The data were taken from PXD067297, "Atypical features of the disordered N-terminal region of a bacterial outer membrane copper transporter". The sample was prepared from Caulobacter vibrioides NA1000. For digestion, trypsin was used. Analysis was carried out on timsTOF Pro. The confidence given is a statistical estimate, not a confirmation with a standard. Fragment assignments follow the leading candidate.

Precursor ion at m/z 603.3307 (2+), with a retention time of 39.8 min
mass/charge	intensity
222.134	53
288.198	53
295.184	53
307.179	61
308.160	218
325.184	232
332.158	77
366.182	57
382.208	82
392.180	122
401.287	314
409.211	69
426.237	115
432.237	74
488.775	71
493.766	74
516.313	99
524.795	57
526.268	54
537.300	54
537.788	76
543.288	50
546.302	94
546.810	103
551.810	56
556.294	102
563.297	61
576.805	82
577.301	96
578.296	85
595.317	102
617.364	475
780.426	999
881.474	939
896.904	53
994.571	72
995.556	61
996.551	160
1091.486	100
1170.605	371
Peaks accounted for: y2 (288.20); y3 (401.29); y4 (516.31); y5 (617.36); y6 (780.43); y7 (881.47); y8 (994.57); y9^2+ (546.30); b3 (325.18); b4 (426.24); y6-NH3^2+ (382.21); y7-H2O^2+ (432.24); y8-H2O^2+ (488.78); y9-H2O^2+ (537.30); y9-NH3^2+ (537.79); b3-H2O (307.18); b3-NH3 (308.16); b4-NH3 (409.21)
Possible peptides:
- NPLTYTDLIR | secure
Mods: none | Formula: C54H88N14O17 | Calculated monoisotopic mass: 1204.6452 Da | Error: +1.4 ppm | Intensity explained: 67% | Cleavages seen: 8 of 9 | Organism: Caulobacter vibrioides | Observed mass: 1204.647 Da